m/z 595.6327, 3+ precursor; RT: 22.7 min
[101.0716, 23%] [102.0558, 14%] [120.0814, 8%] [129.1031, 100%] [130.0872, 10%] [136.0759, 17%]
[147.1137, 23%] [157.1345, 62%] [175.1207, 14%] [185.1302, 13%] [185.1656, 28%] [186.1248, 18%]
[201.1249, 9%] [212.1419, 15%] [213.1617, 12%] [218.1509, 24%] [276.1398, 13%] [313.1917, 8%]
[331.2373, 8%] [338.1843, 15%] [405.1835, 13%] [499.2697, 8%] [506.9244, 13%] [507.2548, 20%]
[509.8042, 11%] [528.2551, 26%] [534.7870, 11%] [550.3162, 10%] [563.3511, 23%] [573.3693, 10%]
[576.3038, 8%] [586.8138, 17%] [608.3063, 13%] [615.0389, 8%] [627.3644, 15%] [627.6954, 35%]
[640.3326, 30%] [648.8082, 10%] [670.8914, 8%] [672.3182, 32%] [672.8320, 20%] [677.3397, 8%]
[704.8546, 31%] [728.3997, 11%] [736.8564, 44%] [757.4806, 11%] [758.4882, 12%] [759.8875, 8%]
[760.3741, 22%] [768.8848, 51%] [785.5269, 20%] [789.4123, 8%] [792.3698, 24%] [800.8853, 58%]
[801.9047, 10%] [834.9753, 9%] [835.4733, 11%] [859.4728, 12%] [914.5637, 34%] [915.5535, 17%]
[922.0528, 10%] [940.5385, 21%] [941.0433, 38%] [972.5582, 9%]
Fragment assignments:
| m/z | ion |
|---|---|
| 175.1207 | y1 |
| 338.1843 | y2 |
| 499.2697 | y7²⁺ |
| 534.7870 | y8²⁺ |
| 608.3063 | y9²⁺ |
| 736.8564 | y12²⁺ |
| 800.8853 | y13²⁺ |
| 185.1302 | b2 |
| 313.1917 | b3 |
| 576.3038 | y9-CH4SO²⁺ |
| 704.8546 | y12-CH4SO²⁺ |
| 768.8848 | y13-CH4SO²⁺ |
| 792.3698 | y13-NH3²⁺ |
| 157.1345 | a2 |
| 101.0716 | imm. Q |
| 102.0558 | imm. E |
| 120.0814 | imm. F |
| 136.0759 | imm. Y |
Candidate sequences:
* AIQEGAM[Oxidation]AFLNREYR [confident]
Chemical formula: C77H121N23O24S | Calculated mass: 1783.8676 Da | Explained intensity: 34% | Bonds covered: 7 of 14 | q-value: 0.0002 | Taxon: Acididesulfobacillus acetoxydans | Measured neutral mass: 1783.876 Da | Order not fixed by the main ion series: A1-I2, E4-A6, F9-E13
Another precursor seems to contribute: M[Oxidation]KELVELLAK [z=2] - y1 147.1137, y2 218.1509, b2 276.1398, y3 331.2373, b3 405.1835, y5 573.3693, b7 859.4728, y8 914.5637, b8 972.5582

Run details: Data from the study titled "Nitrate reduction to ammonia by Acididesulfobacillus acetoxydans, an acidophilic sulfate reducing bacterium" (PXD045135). Organism of origin: Acididesulfobacillus acetoxydans. Sample conditions: strain: DSM 29876; material: cells; medium: anoxic basal medium with glycerol and yeast extract; time: mid-exponential phase; treatment: sulfate as electron acceptor (20 mM sulfate). Protein cleavage by trypsin. Precursors were fragmented using HCD; instrument: Orbitrap Exploris 480.